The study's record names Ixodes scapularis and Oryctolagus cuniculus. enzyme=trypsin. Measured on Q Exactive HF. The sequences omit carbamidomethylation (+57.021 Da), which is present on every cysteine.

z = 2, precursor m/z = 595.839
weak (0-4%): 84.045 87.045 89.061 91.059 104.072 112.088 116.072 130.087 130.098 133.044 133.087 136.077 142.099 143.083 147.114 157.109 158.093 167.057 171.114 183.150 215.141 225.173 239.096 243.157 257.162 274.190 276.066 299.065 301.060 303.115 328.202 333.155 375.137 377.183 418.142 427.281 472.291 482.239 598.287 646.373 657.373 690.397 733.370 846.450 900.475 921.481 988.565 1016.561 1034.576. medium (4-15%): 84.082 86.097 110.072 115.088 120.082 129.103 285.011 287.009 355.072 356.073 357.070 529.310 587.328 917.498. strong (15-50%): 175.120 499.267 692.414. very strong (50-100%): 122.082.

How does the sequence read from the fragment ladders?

The precursor at m/z 595.839 with charge 2+ has a neutral mass of 1189.663 Da.

With water plus a proton (19.018) as the starting point, the y ladder from the C-terminus reads:
y1 175.120: +156.102 = R
y2 274.190: +99.070 = V
y(n) 692.414: +418.224 = a gap, left open
y(n) 921.481: +229.067 = a gap (could be D + N, in either order)
y(n) 1034.576: +113.095 = L/I
From the end of the y ladder to the whole peptide (MH+): 156.09 = R

b ladder, starting at 1.007 for a proton, read from the N-terminus:
b(n) 499.267: +498.260 = a gap, left open
b(n) 733.370: +234.103 = a gap (could be A + Y, or F + S, or H + P, in either order)
b(n) 846.450: +113.080 = L/I
b(n) 917.498: +71.048 = A
b(n) 1016.561: +99.063 = V
Step from the final b ion to the whole peptide (MH+ - H2O): 156.10 = R

Together the steps give RL[229.067][234.103]LAVR, with each open stretch written as its mass. L stands for leucine or isoleucine, which have the same mass.

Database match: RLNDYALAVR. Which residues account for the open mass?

Gap 229.067 -> ND (229.070)
Gap 234.103 -> YA (234.100)
Peptide mass: 1189.657 Da (calculated).

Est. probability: 0.99
Ions assigned: immonium L/I = 86.097 | immonium R-17 = 112.088 | immonium Y = 136.077 | y1-18 = 157.109 | y1-17 = 158.093 | y1 = 175.120 | y2-17 = 257.162 | y2 = 274.190 | y3-17 = 328.202 | b4-17 = 482.239 | b4 = 499.267 | prec-17^2 = 587.328 | y6 = 692.414 | b6 = 733.370 | b7 = 846.450 | b8-17 = 900.475 | b8 = 917.498 | y8 = 921.481 | a9 = 988.565 | b9 = 1016.561 | y9 = 1034.576